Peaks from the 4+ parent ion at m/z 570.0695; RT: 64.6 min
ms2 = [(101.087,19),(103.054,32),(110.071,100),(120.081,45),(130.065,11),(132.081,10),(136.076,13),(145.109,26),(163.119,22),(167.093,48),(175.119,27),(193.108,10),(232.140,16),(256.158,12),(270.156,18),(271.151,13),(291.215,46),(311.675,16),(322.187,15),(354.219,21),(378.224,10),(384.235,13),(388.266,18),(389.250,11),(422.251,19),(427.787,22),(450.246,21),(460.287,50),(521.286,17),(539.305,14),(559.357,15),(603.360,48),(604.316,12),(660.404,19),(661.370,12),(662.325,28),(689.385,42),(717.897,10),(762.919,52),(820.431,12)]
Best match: [+144.1021]-SLH[+57.0215]TLFGDK[+144.1021]LC[+57.0215]TVATLR (uncertain, 60%)
Observed mass: 2276.249 Da
Annotated peaks: 110.071 is immonium H | 120.081 is immonium F | 145.109 is tag ion | 175.119 is y1 | 232.140 is b1 | 270.156 is b3^2 | 311.675 is b4-H2O^2 | 389.250 is y3 | 460.287 is y4 | 539.305 is b3 | 559.357 is y5 | 603.360 is y9^2 | 660.404 is y6 | 689.385 is y11^2 | 762.919 is y12^2 | 820.431 is y7

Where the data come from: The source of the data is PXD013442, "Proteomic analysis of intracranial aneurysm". Taxonomy: Homo sapiens. The protease here was trypsin. MS instrument: LTQ Orbitrap | fragmentation: HCD.